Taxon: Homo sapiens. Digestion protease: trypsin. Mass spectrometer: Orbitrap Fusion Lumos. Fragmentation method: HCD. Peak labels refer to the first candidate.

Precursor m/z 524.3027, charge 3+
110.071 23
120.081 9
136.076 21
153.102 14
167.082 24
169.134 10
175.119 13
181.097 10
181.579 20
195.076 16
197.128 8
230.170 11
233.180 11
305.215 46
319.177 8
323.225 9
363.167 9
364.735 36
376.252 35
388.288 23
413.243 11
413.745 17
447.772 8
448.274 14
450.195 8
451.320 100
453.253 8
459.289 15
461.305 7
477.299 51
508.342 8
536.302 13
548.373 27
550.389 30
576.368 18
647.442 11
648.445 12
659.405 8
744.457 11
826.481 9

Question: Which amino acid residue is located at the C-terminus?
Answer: Lysine (K)

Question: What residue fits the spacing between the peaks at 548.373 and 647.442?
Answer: Spacing 99.069 -> valine (V), residue mass 99.068.

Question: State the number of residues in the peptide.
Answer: 8 residues in total.

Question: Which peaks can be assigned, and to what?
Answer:
- cleaved tag, 305.215
- b1, 376.252
- b5-H3PO4++, 413.745
- y1, 451.320
- y2, 548.373
- y3, 647.442
- b5-H3PO4, 826.481

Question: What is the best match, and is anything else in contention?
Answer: (tmtpro)-AS(ph)RPQVPK(tmtpro), confident

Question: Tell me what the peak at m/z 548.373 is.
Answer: Peak m/z 548.373 -> y2: the last 2 residues (PK), charge 1+.

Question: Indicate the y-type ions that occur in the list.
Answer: y1, y2 and y3.

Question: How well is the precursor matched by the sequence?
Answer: The calculated value is m/z 524.3036, and the resulting error is -1.7 ppm.